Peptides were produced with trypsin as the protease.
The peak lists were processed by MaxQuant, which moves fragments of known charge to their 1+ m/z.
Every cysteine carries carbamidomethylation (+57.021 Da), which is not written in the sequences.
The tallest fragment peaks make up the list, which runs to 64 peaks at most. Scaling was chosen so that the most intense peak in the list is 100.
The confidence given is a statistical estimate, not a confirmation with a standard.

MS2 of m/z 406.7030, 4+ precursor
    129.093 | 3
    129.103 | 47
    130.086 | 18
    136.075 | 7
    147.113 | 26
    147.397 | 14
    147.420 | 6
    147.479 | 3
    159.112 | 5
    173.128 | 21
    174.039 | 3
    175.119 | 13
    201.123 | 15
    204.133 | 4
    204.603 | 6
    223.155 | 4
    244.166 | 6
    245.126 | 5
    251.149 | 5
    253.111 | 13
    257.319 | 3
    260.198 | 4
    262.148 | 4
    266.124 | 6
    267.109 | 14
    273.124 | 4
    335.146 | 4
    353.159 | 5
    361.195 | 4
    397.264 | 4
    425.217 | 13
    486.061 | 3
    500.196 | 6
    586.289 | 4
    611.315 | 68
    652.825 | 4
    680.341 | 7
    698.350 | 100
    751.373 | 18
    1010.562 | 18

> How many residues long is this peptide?
It has 15 residues.

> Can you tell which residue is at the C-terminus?
Lysine (K)

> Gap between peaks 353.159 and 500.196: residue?
The spacing of 147.037 matches methionine (M) with oxidation, whose residue mass is 147.035.

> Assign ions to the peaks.
- 129.10: y1-H2O
- 130.09: y1-NH3
- 147.11: y1
- 159.11: y3²⁺
- 260.20: y2
- 266.12: b3
- 335.15: b4-H2O
- 353.16: b4
- 500.20: b5
- 1010.56: y9

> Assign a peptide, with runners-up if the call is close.
GAHSM[Oxidation]NPDRPVEGLK
Est. probability: 99%